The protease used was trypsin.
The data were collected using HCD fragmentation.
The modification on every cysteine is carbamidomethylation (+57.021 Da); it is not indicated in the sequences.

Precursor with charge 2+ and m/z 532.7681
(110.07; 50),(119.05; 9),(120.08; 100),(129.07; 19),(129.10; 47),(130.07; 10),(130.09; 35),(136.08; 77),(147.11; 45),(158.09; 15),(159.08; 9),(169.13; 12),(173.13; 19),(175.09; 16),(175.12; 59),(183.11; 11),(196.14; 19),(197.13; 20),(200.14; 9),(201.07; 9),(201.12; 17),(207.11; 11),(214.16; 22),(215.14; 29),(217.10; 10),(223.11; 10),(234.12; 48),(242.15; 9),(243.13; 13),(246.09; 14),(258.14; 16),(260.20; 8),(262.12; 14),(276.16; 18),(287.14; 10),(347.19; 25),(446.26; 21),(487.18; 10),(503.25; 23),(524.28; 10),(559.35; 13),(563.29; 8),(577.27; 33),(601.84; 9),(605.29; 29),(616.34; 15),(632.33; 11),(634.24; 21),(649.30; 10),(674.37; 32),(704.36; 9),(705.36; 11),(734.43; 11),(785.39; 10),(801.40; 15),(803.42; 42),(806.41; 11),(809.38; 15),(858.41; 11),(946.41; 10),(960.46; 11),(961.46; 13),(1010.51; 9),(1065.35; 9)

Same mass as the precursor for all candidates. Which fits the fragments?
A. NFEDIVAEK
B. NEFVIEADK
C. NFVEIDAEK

Answer: A
Counting the matched b and y ions gives 8 for A, 2 for B and 6 for C.

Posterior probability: 99%
Marked peaks:
147.11  y(1)
276.16  y(2)
347.19  y(3)
446.26  y(4)
559.35  y(5)
674.37  y(6)
803.42  y(7)
262.12  b(2)
129.10  y(1)-18
130.09  y(1)-17
258.14  y(2)-18
785.39  y(7)-18
234.12  a(2)
120.08  immonium F